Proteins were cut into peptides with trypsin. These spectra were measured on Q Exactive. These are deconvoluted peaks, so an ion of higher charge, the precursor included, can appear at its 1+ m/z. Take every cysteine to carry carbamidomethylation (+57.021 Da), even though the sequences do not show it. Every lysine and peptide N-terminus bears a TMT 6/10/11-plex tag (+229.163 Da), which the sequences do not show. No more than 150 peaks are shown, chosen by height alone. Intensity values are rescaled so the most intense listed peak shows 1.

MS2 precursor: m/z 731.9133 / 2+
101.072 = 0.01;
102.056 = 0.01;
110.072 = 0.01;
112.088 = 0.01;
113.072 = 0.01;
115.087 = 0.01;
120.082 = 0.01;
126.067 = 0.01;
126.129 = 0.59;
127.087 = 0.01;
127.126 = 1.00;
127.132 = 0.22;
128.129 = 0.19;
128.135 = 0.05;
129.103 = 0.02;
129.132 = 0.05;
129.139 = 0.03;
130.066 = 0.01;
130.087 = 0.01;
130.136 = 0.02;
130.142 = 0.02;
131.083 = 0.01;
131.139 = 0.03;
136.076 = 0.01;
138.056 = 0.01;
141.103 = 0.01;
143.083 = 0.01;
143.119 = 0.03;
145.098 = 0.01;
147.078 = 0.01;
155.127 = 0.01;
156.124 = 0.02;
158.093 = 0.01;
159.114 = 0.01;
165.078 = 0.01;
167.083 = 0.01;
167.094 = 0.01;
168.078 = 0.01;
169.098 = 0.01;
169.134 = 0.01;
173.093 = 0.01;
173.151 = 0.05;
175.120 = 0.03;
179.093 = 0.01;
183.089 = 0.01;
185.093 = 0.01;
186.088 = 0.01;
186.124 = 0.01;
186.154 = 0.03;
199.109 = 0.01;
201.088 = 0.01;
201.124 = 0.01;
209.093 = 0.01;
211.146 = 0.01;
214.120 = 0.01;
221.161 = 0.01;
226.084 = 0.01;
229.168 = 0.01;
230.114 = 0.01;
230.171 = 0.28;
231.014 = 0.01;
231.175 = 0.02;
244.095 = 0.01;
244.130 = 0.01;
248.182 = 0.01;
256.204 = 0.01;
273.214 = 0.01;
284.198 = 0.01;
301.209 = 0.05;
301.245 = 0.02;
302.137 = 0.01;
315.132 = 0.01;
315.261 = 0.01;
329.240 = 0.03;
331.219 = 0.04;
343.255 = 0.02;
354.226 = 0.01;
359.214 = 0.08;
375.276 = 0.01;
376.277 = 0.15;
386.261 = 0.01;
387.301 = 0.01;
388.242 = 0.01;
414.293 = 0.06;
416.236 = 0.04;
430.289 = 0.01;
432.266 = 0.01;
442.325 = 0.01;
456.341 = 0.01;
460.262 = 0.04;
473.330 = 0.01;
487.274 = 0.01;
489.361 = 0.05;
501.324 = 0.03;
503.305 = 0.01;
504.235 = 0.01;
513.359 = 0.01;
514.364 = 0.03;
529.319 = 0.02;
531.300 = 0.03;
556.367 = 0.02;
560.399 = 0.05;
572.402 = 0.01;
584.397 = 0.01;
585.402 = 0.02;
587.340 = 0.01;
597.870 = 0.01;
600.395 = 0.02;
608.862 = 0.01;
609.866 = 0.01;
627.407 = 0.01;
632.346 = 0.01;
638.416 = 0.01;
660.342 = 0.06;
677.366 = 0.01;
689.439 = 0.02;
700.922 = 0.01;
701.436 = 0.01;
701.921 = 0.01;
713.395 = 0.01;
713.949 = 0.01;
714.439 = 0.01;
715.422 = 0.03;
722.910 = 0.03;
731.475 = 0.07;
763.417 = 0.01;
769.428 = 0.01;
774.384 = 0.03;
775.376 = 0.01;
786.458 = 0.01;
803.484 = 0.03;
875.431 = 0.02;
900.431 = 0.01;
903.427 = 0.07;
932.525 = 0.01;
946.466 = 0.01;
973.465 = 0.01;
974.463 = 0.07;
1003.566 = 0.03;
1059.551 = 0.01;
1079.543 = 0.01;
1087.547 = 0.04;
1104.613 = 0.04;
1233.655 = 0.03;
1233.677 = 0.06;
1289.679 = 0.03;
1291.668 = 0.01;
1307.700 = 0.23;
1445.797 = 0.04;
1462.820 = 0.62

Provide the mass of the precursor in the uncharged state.
It comes to 1461.812 Da, via (m/z − 1.00728) × 2.

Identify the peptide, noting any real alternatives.
1. ETAENEAIK	99%

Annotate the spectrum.
ion	m/z
immonium E	102.06
reporter	126.13
reporter	127.13
reporter	127.13
reporter	128.13
reporter	128.14
reporter	129.13
reporter	129.14
reporter	130.14
reporter	130.14
reporter	131.14
whole tag	230.17
whole tag isotope	231.18
internal TAE	302.14
internal AEN	315.13
a(1)+	331.22
b(1)+	359.21
y(1)+	376.28
a(2)+	432.27
b(2)+	460.26
y(2)+	489.36
a(3)+	503.31
b(3)+	531.30
y(3)+	560.40
a(4)+	632.35
b(4)+	660.34
y(4)+	689.44
precursor-H2O++	722.91
b(5)+	774.38
y(5)-NH3+	786.46
y(5)+	803.48
a(6)+	875.43
b(6)+	903.43
y(6)+	932.53
a(7)+	946.47
b(7)+	974.46
y(7)+	1003.57
a(8)+	1059.55
b(8)+	1087.55
y(8)+	1104.61
precursor+	1462.82

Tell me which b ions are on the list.
b1, b2, b3, b4, b5, b6, b7 and b8.

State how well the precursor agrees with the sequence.
Since the calculated m/z is 731.9113, the error works out to +2.7 ppm.

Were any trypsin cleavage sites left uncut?
No site was missed.

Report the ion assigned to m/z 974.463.
m/z: 974.463 | Ion: b(7)+ | Description: the first 7 residues (ETAENEA), charge 1+